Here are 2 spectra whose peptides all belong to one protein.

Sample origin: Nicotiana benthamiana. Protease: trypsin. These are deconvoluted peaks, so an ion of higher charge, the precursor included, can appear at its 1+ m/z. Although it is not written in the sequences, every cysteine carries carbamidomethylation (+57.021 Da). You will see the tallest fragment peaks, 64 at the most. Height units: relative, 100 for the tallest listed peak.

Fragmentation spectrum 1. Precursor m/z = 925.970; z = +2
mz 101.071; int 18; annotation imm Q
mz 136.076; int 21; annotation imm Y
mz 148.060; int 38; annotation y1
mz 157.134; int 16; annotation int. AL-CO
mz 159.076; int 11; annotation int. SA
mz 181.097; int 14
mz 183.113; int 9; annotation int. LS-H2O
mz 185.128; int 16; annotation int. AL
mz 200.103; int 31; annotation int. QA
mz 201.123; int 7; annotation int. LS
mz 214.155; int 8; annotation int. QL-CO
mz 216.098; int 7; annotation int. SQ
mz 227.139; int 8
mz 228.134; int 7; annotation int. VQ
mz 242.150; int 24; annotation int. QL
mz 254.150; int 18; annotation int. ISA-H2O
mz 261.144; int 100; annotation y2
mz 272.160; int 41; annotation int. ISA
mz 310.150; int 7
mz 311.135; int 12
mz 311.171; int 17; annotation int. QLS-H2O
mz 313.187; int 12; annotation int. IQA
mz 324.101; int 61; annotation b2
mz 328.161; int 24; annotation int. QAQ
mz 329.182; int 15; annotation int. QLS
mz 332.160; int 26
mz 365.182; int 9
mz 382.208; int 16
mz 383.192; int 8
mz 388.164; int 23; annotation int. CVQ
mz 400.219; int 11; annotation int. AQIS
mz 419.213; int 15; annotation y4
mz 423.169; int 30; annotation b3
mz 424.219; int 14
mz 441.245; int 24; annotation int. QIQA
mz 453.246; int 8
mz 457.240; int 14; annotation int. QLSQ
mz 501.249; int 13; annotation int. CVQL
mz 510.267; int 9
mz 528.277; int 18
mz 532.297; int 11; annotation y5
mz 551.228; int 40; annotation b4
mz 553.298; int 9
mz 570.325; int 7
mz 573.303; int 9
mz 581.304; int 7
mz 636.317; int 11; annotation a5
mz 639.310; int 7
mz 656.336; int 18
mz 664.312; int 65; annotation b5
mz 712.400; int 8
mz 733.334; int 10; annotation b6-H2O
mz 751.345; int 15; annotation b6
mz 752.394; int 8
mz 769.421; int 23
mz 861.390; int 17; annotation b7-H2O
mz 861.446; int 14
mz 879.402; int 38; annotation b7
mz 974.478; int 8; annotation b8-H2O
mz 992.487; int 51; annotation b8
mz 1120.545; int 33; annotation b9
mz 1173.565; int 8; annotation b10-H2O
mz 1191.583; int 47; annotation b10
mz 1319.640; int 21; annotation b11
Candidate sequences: {"YCVQLSQIQAQISALE": "very high"}

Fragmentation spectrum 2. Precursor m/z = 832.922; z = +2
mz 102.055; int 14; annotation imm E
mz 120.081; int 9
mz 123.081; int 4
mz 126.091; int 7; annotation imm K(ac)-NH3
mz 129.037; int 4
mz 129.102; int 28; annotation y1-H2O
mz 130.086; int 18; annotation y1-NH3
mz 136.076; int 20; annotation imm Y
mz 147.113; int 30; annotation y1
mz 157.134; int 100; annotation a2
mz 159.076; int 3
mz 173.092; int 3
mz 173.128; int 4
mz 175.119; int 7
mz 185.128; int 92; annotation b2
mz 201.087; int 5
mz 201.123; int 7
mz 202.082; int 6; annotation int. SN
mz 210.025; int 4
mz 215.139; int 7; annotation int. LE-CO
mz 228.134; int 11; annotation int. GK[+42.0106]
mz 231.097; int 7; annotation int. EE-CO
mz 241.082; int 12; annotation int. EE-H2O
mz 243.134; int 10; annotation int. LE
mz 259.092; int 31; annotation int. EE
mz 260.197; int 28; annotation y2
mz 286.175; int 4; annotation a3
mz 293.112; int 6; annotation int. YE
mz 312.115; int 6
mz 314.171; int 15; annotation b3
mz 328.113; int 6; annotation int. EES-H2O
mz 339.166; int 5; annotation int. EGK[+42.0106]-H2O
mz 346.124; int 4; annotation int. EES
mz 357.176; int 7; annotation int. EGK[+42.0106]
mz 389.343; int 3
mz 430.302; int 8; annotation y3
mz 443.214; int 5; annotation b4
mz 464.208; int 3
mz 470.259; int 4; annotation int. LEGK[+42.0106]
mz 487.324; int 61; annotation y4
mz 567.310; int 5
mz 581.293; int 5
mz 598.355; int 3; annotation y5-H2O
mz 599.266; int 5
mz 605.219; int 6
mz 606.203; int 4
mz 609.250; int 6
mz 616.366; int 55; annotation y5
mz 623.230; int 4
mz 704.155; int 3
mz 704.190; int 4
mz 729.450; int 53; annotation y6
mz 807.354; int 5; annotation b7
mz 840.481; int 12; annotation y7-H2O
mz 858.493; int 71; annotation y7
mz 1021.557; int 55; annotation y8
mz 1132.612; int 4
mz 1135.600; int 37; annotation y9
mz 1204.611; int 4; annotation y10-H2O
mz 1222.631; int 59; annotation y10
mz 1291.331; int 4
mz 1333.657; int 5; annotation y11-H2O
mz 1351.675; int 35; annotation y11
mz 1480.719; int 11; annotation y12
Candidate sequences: {"ALEESNYELEGK[+42.0106]IK": "high"}

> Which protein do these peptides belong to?
Keratin, type I cytoskeletal 10 (KRT10, P13645, Homo sapiens).

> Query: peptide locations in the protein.
ALEESNYELEGKIK (166-179), YCVQLSQIQAQISALE (400-415).

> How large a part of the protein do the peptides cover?
30 of 584 residues covered (5%).